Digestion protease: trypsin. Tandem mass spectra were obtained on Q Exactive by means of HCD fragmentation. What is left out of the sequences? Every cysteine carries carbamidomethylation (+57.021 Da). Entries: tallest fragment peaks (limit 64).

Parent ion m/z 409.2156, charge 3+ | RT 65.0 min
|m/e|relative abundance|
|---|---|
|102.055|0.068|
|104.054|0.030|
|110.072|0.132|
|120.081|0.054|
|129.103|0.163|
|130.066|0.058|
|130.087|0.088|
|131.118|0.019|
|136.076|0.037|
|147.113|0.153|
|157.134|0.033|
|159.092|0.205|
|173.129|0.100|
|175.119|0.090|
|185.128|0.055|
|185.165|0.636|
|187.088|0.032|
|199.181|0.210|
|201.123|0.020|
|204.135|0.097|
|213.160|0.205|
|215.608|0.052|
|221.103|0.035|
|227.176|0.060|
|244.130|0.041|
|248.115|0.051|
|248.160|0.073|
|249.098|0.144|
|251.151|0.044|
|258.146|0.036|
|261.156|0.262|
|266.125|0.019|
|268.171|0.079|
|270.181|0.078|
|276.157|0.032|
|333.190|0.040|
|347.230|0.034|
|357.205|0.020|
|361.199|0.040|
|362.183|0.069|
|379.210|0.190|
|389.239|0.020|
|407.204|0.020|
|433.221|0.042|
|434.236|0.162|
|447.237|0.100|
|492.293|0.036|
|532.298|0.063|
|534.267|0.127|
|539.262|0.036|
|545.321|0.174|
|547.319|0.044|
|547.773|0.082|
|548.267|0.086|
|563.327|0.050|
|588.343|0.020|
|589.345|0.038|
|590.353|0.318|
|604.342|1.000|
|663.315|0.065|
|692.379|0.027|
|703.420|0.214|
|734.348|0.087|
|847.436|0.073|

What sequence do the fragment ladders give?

The 3+ precursor at m/z 409.2156 corresponds to a neutral mass of 1224.625 Da.

In the y series, reading runs from the C-terminus and begins at water plus a proton (19.018):
y1 147.113: +128.095 = K
y2 204.135: +57.022 = G
y3 261.156: +57.021 = G
y4 447.237: +186.081 = W
y5 534.267: +87.030 = S
y6 663.315: +129.048 = E
y7 734.348: +71.033 = A
y8 847.436: +113.088 = L/I
Subtract the last y ion from the whole peptide (MH+): 378.20 = a stretch that the mass alone does not identify

Reading the b ions from the N-terminus, with a proton (1.007) as the start:
b ion 379.210: +378.203 = a stretch that the mass alone does not identify
b ion 492.293: +113.083 = L/I
b ion 563.327: +71.034 = A
b ion 692.379: +129.052 = E

These steps get as far as <378.203>LAESWGGK, leaving the gaps open. Any L could be I.

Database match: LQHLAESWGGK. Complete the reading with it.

378.203: LQH, 378.202 by calculation
Its calculated mass is 1224.625 Da, and the precursor gives 1224.625.

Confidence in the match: 99%
Identified fragments: 102.055 (Imm-E) | 110.072 (Imm-H) | 129.103 (y1-H2O) | 130.087 (y1-NH3) | 147.113 (y1) | 159.092 (Imm-W) | 204.135 (y2) | 215.608 (y4-NH3^2+) | 244.130 (y3-NH3) | 261.156 (y3) | 361.199 (b3-H2O) | 362.183 (b3-NH3) | 379.210 (b3) | 447.237 (y4) | 492.293 (b4) | 534.267 (y5) | 545.321 (b5-H2O) | 547.773 (y10-H2O^2+) | 548.267 (y10-NH3^2+) | 563.327 (b5) | 663.315 (y6) | 692.379 (b6) | 734.348 (y7) | 847.436 (y8)